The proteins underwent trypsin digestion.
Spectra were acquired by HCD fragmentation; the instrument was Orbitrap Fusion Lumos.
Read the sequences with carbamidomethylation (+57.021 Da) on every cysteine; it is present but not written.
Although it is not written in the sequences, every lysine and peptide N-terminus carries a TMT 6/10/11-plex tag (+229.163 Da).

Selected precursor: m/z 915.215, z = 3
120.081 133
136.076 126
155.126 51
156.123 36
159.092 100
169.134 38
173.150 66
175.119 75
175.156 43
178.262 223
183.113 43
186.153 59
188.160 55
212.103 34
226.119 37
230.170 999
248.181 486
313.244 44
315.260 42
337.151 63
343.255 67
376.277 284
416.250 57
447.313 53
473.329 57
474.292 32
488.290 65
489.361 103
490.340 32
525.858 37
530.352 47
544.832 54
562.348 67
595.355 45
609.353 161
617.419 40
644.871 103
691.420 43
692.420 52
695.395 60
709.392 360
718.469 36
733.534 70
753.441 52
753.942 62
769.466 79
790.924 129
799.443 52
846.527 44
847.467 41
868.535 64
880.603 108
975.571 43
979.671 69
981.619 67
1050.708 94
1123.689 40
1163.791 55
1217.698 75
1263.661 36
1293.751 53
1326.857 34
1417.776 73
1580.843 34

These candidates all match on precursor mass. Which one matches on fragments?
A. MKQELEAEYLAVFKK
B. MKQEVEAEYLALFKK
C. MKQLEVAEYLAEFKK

A, MKQELEAEYLAVFKK. Matches (b and y ions) = 22 for A, 7 for B and 6 for C.

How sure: 99%
Peak assignments: 376.277 y(1), 733.534 y(2), 880.603 y(3), 979.671 y(4), 490.340 y(4)^2+, 1050.708 y(5), 525.858 y(5)^2+, 1163.791 y(6), 1326.857 y(7), 718.469 b(2), 846.527 b(3), 975.571 b(4), 488.290 b(4)^2+, 544.832 b(5)^2+, 1217.698 b(6), 609.353 b(6)^2+, 644.871 b(7)^2+, 1417.776 b(8), 709.392 b(8)^2+, 1580.843 b(9), 790.924 b(9)^2+, 847.467 b(10)^2+, 120.081 imm(F), 136.076 imm(Y), 230.170 cleaved tag